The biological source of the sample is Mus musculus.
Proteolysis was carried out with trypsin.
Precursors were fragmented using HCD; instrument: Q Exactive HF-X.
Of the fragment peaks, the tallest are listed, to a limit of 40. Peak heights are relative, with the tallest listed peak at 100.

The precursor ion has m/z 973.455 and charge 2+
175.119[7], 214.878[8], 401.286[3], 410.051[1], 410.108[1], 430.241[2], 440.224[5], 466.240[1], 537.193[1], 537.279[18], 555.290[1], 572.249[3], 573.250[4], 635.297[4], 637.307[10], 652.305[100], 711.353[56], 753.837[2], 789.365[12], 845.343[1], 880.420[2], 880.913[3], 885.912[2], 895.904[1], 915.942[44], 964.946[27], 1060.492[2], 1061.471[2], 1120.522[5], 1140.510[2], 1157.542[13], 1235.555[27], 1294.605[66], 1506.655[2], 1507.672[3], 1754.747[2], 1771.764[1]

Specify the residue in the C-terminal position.
Arginine (R).

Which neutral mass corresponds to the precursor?
In daltons, 1944.895, from (m/z − 1.00728) × 2.

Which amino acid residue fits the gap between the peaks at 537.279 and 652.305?
Between the peaks lies a gap of 115.026, matching aspartate (D), for which the residue mass is 115.027.

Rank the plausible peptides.
DAPRPDHPPHDGHSPASR
Probability correct: 0.99

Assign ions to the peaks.
175.12  y1
430.24  y4
711.35  y7
1060.49  y10
1157.54  y11
1294.61  y12
753.84  y14(2+)
880.42  y16(2+)
915.94  y17(2+)
440.22  b4
537.28  b5
652.31  b6
789.37  b7
1120.52  b10
1235.56  b11
637.31  y6-NH3
1140.51  y11-NH3
1754.75  b17-NH3
964.95  parent-NH3(2+)
466.24  int. PRPD

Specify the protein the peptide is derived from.
pre-mRNA 3' end processing protein WDR33 (Wdr33, Q8K4P0), residues 1191 to 1208.